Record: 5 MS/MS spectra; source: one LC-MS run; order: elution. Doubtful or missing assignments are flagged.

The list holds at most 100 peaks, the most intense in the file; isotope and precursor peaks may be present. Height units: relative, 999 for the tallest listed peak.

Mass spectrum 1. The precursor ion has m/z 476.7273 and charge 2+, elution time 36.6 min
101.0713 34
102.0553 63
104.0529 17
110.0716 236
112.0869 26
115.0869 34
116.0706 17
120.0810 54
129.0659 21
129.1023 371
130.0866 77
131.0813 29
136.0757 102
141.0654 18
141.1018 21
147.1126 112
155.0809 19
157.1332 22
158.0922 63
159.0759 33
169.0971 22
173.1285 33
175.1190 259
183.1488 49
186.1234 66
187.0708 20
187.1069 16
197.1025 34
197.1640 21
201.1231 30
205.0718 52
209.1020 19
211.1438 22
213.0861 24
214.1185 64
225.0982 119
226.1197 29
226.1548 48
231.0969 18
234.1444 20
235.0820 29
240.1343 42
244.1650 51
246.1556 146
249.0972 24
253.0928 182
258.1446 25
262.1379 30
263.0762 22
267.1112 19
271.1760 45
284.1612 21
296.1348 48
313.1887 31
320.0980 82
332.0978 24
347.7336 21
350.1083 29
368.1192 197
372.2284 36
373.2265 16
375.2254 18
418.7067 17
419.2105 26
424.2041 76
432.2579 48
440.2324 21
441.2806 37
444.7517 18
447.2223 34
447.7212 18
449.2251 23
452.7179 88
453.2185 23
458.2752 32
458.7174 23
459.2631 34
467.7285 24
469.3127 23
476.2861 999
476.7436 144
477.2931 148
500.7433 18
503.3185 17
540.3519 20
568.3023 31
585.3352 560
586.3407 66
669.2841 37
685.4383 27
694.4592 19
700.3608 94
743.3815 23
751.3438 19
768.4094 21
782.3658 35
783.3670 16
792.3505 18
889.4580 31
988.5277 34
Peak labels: y5 at 585.3352, y1 at 175.1190, Imm-H at 110.0716, b3 at 368.1192, b2 at 253.0928, y2 at 246.1556, a2 at 225.0982, y6 at 700.3608, y5 iso1 at 586.3407, Imm-E at 102.0553, y1-17 at 158.0922, y5-17 at 568.3023, b2-18 at 235.0820, b3-18 at 350.1083, Imm-R-17 at 112.0869, y7^2 at 419.2105
Rank 1: (fo)-SHDPIEAR (prob. 80%) or S(fo)HDPIEAR (prob. 10%)
Protein: Ankyrin-2 (Ank2, Q8C8R3)
Species: Mus musculus

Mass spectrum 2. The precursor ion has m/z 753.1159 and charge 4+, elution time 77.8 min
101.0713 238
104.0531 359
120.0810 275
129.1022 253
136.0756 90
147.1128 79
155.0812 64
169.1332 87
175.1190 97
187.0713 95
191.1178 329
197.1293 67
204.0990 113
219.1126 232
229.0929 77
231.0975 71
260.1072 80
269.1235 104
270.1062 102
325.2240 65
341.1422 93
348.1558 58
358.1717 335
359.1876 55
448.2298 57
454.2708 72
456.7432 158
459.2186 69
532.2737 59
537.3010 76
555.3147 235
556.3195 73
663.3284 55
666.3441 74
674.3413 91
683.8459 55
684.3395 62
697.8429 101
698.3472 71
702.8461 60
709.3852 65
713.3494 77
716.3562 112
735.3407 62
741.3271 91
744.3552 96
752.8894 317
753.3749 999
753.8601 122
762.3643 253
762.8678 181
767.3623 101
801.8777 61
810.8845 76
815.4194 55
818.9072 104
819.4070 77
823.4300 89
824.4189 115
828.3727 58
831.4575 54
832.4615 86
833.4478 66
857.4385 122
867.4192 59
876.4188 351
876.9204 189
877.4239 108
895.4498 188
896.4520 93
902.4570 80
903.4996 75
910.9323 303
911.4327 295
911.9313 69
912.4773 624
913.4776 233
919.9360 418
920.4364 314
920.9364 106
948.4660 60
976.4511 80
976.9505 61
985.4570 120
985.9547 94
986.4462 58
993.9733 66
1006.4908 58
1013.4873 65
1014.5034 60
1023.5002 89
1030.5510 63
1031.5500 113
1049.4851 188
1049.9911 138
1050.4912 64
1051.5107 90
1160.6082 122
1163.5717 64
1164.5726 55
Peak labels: y9 at 912.4773, b19^2 at 919.9360, Imm-M at 104.0531, b18^2 at 876.4188, y4 at 358.1717, a2 at 191.1178, b19^2 iso1 at 920.4364, b19-18^2 at 910.9323, b19-18^2 iso1 at 911.4327, Imm-F at 120.0810, b16^2 at 762.3643, Imm-Q at 101.0713, int. PVKET at 555.3147, y9 iso1 at 913.4776, b2 at 219.1126, b18^2 iso1 at 876.9204, y9-17 at 895.4498, b21^2 at 1049.4851, b16^2 iso1 at 762.8678, y9^2 at 456.7432, b21^2 iso1 at 1049.9911, b20^2 at 985.4570, y2 at 204.0990, y7 at 716.3562, b18^2 iso2 at 877.4239, b19^2 iso2 at 920.9364, b17^2 at 818.9072, int. PGN at 269.1235, b15^2 at 697.8429, y2-17 at 187.0713, b20^2 iso1 at 985.9547, y9-17 iso1 at 896.4520, y4-17 at 341.1422, b7 at 741.3271, y10-17 at 1023.5002, int. PV-28 at 169.1332, b20-18^2 at 976.4511, int. MQ at 260.1072, b17^2 iso1 at 819.4070, int. PVKET iso1 at 556.3195, int. ET at 231.0975, b15^2 iso1 at 698.3472, b19-18^2 iso2 at 911.9313, y5 at 459.2186, int. PV at 197.1293, b10 at 1013.4873, int. PVK at 325.2240, b21^2 iso2 at 1050.4912, int. GP at 155.0812, b20-18^2 iso1 at 976.9505, b18-18^2 at 867.4192, b3 at 348.1558, y9-17^2 at 448.2298, y8 at 815.4194
Rank 1: AFEGQAHSGKGPAGVELN(deam)SMQPVKETPGNA (prob. 99%)
Monoisotopic mass: 3008.4298 Da
Error: +1.6 ppm
Protein: Solute carrier family 2, facilitated glucose transporter member 3 (Slc2a3, P32037)
Species: Mus musculus

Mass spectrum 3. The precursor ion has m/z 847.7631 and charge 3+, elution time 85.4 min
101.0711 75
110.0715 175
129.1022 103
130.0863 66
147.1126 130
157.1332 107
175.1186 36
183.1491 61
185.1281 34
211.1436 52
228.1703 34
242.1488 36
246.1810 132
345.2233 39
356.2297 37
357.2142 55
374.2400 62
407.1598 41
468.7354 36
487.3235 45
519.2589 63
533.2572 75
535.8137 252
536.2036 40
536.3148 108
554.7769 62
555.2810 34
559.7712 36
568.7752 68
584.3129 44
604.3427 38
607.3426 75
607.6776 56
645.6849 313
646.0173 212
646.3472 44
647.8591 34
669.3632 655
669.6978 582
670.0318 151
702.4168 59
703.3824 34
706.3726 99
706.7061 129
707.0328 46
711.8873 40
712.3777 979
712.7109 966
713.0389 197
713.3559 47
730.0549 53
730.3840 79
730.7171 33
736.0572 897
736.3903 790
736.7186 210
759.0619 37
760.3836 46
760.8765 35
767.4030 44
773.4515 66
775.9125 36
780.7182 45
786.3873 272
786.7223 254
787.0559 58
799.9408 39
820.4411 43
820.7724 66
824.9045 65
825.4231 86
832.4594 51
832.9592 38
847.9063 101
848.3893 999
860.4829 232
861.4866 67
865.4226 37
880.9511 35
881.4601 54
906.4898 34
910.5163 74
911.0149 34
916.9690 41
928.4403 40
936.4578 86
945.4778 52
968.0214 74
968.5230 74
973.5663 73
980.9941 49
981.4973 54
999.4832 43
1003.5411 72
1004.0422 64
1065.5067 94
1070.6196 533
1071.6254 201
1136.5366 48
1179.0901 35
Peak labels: y20^3 at 736.0572, y20^3 iso1 at 736.3903, y10 at 1070.6196, y21^3 at 786.3873, y21^3 iso1 at 786.7223, y10^2 at 535.8137, y8 at 860.4829, y20^3 iso2 at 736.7186, y10 iso1 at 1071.6254, Imm-H at 110.0715, y2 at 246.1810, y1 at 147.1126, y10^2 iso1 at 536.3148, a2 at 157.1332, y1-18 at 129.1022, Imm-Q at 101.0711, y17^2 iso1 at 968.5230, y17^2 at 968.0214, y16^2 at 910.5163, y9 at 973.5663, y18^2 at 1003.5411, y8 iso1 at 861.4866, y1-17 at 130.0863, y7 at 773.4515, y18^2 iso1 at 1004.0422, y3 at 374.2400, y6 at 702.4168, y21^3 iso2 at 787.0559, y3-17 at 357.2142, y15^2 at 832.4594, y4 at 487.3235, y14-17^2 at 767.4030, b4 at 407.1598, b5 at 536.2036, y13^2 at 711.8873, y11^2 at 604.3427, y15^2 iso1 at 832.9592, y3-18 at 356.2297, y14^2 at 775.9125, b2 at 185.1281, y2-18 at 228.1703, y16^2 iso1 at 911.0149, y12^2 at 647.8591
Rank 1: ALC(triox)AEADRLQQSHPLSASQIQVK (prob. 90%)
Monoisotopic mass: 2540.2653 Da
Error: +0.9 ppm
Protein: Spectrin alpha chain, non-erythrocytic 1 (Sptan1, P16546)
Species: Mus musculus

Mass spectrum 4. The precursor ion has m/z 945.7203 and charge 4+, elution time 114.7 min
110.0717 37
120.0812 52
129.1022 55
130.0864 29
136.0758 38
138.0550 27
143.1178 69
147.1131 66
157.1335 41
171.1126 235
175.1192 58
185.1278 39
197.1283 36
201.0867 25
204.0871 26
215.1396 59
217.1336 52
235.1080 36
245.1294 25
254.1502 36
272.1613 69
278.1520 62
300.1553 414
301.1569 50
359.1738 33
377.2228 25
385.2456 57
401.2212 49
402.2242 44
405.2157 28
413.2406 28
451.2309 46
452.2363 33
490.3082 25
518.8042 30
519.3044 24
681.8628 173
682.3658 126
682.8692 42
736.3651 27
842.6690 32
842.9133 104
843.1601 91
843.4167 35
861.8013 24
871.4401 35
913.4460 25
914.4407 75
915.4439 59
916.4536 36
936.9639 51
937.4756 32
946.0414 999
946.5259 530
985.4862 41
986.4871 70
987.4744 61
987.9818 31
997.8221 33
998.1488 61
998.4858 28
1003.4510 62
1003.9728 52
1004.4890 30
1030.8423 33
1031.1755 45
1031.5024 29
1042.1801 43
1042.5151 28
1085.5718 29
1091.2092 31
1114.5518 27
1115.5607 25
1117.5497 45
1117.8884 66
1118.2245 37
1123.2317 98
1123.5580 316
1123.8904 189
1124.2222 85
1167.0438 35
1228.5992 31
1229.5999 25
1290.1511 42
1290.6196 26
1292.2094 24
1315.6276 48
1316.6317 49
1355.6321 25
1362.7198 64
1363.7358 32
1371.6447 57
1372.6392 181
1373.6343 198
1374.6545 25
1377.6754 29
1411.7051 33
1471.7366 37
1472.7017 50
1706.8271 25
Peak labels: b3 at 300.1553, b2 at 171.1126, b24^2 at 1372.6392, y11^2 at 681.8628, y11^2 iso1 at 682.3658, a2 at 143.1178, a3 at 272.1613, y1 at 147.1131, y11 at 1362.7198, y2 at 278.1520, y16^2 at 987.4744, a4 at 385.2456, y1-18 at 129.1022, Imm-F at 120.0812, b3 iso1 at 301.1569, y11^2 iso2 at 682.8692, Imm-Y at 136.0758, Imm-H at 110.0717, int. PFN at 359.1738, y16^2 iso1 at 987.9818, y8^2 at 518.8042, y1-17 at 130.0864, int. YQL at 405.2157, b4 at 413.2406, y4 at 490.3082, y3 at 377.2228, y8^2 iso1 at 519.3044
Rank 1: VAEIPFNSTN(deam)KYQLSIHETEDPNDNRYLLVMK (prob. 45%) or VAEIPFN(deam)STNKYQLSIHETEDPNDNRYLLVMK (prob. 30%) or VAEIPFNSTNKYQ(deam)LSIHETEDPNDNRYLLVMK (prob. 10%)
Protein: Sodium/potassium-transporting ATPase subunit alpha-3 (Atp1a3, Q6PIC6)
Species: Mus musculus

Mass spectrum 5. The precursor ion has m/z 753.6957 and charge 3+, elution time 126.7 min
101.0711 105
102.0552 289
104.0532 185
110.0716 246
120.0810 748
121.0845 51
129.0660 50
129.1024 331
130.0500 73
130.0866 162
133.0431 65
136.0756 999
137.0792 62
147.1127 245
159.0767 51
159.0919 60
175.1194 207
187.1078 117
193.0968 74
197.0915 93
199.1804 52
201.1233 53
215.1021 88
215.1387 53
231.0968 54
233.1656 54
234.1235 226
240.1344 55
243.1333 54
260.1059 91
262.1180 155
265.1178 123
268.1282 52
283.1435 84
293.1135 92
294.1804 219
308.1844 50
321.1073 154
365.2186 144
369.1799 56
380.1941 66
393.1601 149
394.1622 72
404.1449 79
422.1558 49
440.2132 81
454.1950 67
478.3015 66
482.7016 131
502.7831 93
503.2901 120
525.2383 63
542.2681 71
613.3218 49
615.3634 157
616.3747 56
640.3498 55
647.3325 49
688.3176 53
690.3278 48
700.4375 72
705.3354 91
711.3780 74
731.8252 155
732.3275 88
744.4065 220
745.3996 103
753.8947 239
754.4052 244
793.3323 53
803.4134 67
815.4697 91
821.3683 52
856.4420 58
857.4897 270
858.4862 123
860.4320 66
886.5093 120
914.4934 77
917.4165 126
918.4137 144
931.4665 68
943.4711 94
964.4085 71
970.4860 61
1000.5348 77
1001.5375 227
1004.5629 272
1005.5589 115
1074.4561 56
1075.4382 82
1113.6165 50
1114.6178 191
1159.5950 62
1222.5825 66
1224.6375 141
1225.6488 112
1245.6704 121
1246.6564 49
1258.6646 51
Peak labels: Imm-Y at 136.0756, Imm-F at 120.0810, y1-18 at 129.1024, Imm-E at 102.0552, y8 at 1004.5629, y7 at 857.4897, Imm-H at 110.0716, y1 at 147.1127, y6 at 744.4065, y2 at 294.1804, y1-17 at 130.0866, y5 at 615.3634, b2 at 321.1073, y3 at 365.2186, y10 at 1224.6375, b8^2 at 482.7016, y7 iso1 at 858.4862, y8 iso1 at 1005.5589, y10 iso1 at 1225.6488, int. GA-28 at 101.0711, y8^2 at 502.7831, a2 at 293.1135, b10-17 at 1075.4382, b3-18 at 404.1449, b8 at 964.4085, b7^2 at 454.1950, int. LEH at 380.1941, y4 at 478.3015, Imm-Y iso1 at 137.0792, b10-18 at 1074.4561, int. ET at 231.0968, int. LE at 243.1333, b6 at 793.3323, int. LE-28 at 215.1387, Imm-F iso1 at 121.0845, y5^2 at 308.1844, int. GA at 129.0660, b3 at 422.1558
Rank 1: (fo)-YETEKNNGAGYFLEHLAFK (prob. 85%)
Monoisotopic mass: 2258.0644 Da
Error: +0.4 ppm
Protein: Cytochrome b-c1 complex subunit 1, mitochondrial (Uqcrc1, Q9CZ13)
Species: Mus musculus

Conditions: Taxon: Mus musculus. Sample conditions: genotype: wild type; material: forebrain; extract: integral membrane fraction (carbonate-extracted); time: adult. Protease used: trypsin.